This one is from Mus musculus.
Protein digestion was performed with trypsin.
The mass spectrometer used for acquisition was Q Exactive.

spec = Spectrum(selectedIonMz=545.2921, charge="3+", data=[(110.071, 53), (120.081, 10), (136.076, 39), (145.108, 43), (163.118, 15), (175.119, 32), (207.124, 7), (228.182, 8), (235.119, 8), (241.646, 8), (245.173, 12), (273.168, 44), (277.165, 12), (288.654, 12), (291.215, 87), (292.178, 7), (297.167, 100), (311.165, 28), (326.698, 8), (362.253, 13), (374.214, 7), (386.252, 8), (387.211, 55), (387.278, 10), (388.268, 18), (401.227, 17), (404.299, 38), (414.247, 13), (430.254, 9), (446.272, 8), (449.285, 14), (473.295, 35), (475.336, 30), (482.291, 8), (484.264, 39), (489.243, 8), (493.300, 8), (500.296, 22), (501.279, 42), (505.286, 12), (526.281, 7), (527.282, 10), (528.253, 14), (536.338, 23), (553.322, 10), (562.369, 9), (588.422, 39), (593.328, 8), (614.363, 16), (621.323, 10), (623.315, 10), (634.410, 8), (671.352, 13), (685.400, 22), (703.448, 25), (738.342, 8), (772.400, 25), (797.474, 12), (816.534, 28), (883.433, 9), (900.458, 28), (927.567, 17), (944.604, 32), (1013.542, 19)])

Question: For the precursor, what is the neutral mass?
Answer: Mass (neutral) 1632.854 Da, computed as (m/z − 1.00728) × 3.

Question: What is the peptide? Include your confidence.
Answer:
1. (itraq4)-GANPHLQTFTFTR (near certain)

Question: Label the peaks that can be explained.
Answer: 110.071 [imm. H], 120.081 [imm. F], 145.108 [intact tag], 175.119 [y1], 245.173 [a2], 273.168 [b2], 311.165 [b5²⁺], 387.211 [b3], 484.264 [b4], 593.328 [a5], 621.323 [b5], 671.352 [y5], 772.400 [y6], 883.433 [y7-NH3], 900.458 [y7], 1013.542 [y8]